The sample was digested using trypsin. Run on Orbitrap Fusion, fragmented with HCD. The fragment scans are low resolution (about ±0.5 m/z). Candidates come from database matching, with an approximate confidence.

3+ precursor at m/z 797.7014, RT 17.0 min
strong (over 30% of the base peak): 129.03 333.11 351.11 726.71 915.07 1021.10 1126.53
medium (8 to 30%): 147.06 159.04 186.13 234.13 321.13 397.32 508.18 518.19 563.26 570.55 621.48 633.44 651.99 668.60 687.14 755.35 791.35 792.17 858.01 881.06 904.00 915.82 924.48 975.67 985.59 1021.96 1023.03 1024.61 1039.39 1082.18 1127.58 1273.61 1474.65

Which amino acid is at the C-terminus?
Lysine, K.

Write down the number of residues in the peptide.
Residues: 21.

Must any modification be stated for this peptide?
None to report.

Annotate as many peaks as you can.
147.06 = y1 +K; 234.13 = y2 +S; 321.13 = y3 +S; 621.48 = y5 +NW; 924.48 = y8 +TTT; 1039.39 = y9 +D; 1126.53 = y10 +S; 1273.61 = y11 +F; 1474.65 = y13 +SN; 915.07 = y16²⁺ +PKE; 1021.10 = y18²⁺ +PD; 726.71 = y19³⁺ +H; 351.11 = b3 +NVH; 563.26 = b5 +PD; 633.44 = b11²⁺; 129.03 = y1-H2O; 333.11 = b3-H2O; 186.13 = a2; 159.04 = imm. W; 1127.58 = y10 isotope

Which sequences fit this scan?
NVHPDPKESNFSDTTTNWSSK
How sure: confident, 99%

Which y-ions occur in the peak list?
y1, y2, y3, y5, y8, y9, y10, y11, y13, y16, y18 and y19.

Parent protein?
G-protein coupled receptor-associated protein LMBRD2 (Lmbrd2, Q8C561), residues 615 to 635.

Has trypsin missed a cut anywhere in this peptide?
1 skipped, after K7.